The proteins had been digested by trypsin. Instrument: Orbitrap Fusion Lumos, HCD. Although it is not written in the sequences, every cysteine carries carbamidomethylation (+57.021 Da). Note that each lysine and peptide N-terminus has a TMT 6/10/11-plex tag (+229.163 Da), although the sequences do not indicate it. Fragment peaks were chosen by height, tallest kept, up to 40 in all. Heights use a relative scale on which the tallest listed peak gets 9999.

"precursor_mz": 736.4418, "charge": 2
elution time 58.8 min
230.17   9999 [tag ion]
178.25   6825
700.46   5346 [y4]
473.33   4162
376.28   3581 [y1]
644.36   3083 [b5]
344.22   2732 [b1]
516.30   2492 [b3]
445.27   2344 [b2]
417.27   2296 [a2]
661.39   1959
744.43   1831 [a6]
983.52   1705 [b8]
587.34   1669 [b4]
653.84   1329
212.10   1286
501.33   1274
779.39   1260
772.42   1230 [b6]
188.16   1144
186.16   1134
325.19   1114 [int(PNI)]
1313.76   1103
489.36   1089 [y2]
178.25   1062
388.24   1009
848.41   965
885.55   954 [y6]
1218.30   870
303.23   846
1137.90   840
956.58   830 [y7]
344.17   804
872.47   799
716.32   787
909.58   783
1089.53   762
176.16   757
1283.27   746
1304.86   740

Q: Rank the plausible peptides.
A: NTAAGQPNIK, very high

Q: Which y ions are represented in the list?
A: y1, y2, y4, y6 and y7.

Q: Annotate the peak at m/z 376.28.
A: The peak at m/z 376.28 is y1: the last residue (K), charge 1+.

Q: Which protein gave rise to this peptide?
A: HTH cro/C1-type domain-containing protein (Dhaf_4949, B8G0K6), residues 70 to 79.

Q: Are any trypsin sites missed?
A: None were missed.